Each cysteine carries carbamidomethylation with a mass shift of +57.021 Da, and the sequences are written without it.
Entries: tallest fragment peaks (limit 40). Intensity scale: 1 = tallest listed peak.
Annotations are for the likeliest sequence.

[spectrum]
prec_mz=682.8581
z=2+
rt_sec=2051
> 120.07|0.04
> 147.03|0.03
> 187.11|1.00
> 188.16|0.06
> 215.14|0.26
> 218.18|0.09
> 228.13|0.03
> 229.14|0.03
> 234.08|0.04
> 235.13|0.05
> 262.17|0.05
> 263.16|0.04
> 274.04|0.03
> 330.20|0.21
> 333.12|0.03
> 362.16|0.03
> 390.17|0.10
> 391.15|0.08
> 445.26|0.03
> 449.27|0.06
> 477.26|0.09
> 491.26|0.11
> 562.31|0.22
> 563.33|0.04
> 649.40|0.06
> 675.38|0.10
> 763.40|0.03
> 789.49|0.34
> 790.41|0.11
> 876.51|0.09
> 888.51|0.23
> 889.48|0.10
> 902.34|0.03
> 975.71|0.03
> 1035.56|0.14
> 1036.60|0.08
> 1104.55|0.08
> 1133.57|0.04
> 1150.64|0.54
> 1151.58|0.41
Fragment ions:
- 147.03: y_1
- 218.18: y_2
- 333.12: y_3
- 390.17: y_4
- 491.26: y_5
- 562.31: y_6
- 675.38: y_7
- 789.49: y_8
- 888.51: y_9
- 1035.56: y_10
- 1150.64: y_11
- 215.14: b_2
- 330.20: b_3
- 477.26: b_4
- 975.71: b_9
- 1133.57: y_11-NH3
- 187.11: a_2
- 449.27: a_4
- 120.07: imm F
- 563.33: y_6 iso1
- 790.41: y_8 iso1
- 889.48: y_9 iso1
- 1036.60: y_10 iso1
- 1151.58: y_11 iso1
Leading candidate: TIDFVNLATGDAK
P(correct): 99%
Also possible: -
Modified residues: none
Molecular formula: C60H97N15O21
Bond coverage: 11 of 12
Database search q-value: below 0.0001
Source protein: Small ribosomal subunit protein eS8 (rps8e, A9A203)
Location: 59-71
Precursor neutral mass: 1363.702 Da
Order taken from the database: T1-I2

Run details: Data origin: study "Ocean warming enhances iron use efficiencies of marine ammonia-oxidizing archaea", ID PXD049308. Taxonomy: Nitrosopumilus maritimus SCM1. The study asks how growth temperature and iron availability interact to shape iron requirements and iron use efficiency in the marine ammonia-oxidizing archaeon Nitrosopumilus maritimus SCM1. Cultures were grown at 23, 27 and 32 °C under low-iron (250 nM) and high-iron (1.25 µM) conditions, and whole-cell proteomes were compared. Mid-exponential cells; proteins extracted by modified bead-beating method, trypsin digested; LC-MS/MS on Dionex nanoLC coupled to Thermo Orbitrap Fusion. Sample conditions: strain: SCM1; material: whole cells; medium: trace metal clean medium with 1 mM ammonia. Proteins were proteolysed with trypsin. Data acquired on Orbitrap Fusion. The fragment scans are low resolution (about ±0.5 m/z).